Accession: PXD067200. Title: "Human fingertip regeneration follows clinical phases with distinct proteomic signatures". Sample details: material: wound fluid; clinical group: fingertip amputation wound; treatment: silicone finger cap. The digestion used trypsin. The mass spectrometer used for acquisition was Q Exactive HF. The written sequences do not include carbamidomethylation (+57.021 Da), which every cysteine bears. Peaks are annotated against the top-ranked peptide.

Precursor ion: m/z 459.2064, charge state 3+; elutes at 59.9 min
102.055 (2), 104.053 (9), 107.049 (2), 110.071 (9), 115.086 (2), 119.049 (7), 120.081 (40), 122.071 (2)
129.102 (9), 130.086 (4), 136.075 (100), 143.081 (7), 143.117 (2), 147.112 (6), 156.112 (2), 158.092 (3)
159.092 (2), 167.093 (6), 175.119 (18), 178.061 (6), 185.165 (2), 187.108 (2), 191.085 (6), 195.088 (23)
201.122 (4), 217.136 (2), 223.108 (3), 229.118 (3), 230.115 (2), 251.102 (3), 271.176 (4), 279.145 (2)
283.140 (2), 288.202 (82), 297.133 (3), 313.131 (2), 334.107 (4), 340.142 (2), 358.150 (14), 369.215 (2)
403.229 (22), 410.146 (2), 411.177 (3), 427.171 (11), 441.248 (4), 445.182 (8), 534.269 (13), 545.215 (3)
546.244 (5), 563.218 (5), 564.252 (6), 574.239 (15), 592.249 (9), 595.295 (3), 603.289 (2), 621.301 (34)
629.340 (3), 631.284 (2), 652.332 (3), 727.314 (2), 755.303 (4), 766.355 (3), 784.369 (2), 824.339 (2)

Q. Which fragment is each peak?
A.
- y1 +R, 175.119
- y2 +I, 288.202
- y3 +D, 403.229
- y4 +M, 534.269
- y5 +S, 621.301
- y6 +Y, 784.369
- b2 +GH, 195.088
- b3 +Y, 358.150
- b4 +S, 445.182
- b5 +F, 592.249
- y1-NH3, 158.092
- y2-NH3, 271.176
- y5-H2O, 603.289
- y6-H2O, 766.355
- b3-H2O, 340.142
- b4-H2O, 427.171
- b5-H2O, 574.239
- b7-H2O, 824.339
- a2, 167.093
- a5, 564.252
- int. DI-CO, 201.122
- int. YS-CO, 223.108
- int. DI, 229.118
- int. YS, 251.102
- int. SMD, 334.107
- immonium M, 104.053
- immonium H, 110.071
- immonium F, 120.081
- immonium Y, 136.075

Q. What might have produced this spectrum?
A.
* GHYSFYSMDIR	almost certain, 99%

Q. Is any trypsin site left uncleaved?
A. The peptide contains none.

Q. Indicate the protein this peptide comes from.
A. Bactericidal permeability-increasing protein (BPI, P17213), residues 80 to 90.

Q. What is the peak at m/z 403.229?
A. m/z 403.229 is labelled y3, which refers to the last 3 residues (DIR), charge 1+.